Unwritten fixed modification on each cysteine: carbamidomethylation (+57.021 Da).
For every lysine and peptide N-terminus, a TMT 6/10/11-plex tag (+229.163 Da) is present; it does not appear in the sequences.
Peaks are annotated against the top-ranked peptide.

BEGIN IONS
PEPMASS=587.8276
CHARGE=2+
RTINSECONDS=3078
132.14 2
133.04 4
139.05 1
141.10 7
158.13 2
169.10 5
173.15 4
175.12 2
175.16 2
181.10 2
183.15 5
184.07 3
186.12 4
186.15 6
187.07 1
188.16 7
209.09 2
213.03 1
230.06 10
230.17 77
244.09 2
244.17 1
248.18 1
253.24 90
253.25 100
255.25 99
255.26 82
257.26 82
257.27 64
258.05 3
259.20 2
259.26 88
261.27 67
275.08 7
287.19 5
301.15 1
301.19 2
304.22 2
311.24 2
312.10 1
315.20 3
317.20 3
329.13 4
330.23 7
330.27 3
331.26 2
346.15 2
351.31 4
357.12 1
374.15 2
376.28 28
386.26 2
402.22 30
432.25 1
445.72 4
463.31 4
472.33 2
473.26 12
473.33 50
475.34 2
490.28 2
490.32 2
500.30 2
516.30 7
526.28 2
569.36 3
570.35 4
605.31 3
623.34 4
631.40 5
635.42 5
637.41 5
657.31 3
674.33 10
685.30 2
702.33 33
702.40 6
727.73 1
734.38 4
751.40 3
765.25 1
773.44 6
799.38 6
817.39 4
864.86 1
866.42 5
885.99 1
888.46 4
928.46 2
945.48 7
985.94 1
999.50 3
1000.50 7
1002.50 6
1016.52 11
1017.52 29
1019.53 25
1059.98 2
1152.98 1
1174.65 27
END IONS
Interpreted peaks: y1+ +K at 376.28, y2+ +P at 473.33, y4+ +DN at 702.40, y5+ +A at 773.44, y6+ +D at 888.46, b1+ +G at 287.19, b2+ +D at 402.22, b3+ +A at 473.26, b5+ +DN at 702.33, b6+ +P at 799.38, y3-H2O+ at 569.36, y3-NH3+ at 570.35, b5-NH3+ at 685.30, a1+ at 259.20, a5+ at 674.33, prec+ at 1174.65, intact tag at 230.17
Candidate: GDADNPK
Assignment confidence: fairly confident
Calculated mass: 1173.6395 Da; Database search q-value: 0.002; From protein: DNA endonuclease RBBP8 (MGAL_10B029839, A0A8B6EYW9); Residues: 187-193

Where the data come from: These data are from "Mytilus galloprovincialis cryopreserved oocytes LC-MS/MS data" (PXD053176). The material is from Mytilus galloprovincialis. The study tests how two cryoprotectants, dimethyl sulfoxide and ethylene glycol, affect Mediterranean mussel oocytes, either alone with flash freezing or followed by monitored slow freezing, against seawater controls. Oocytes from four females were split into five treatments. The 20 samples were TMT-labelled and pooled, so each run holds a mix of conditions. Conditions of this sample: material: oocytes; multiplexed conditions: seawater control, DMSO 1.5 M, ethylene glycol 1.5 M, each cryoprotectant with flash freezing or monitored slow freezing; fraction: 1. enzyme=trypsin. For these measurements the instrument was LTQ Orbitrap Elite.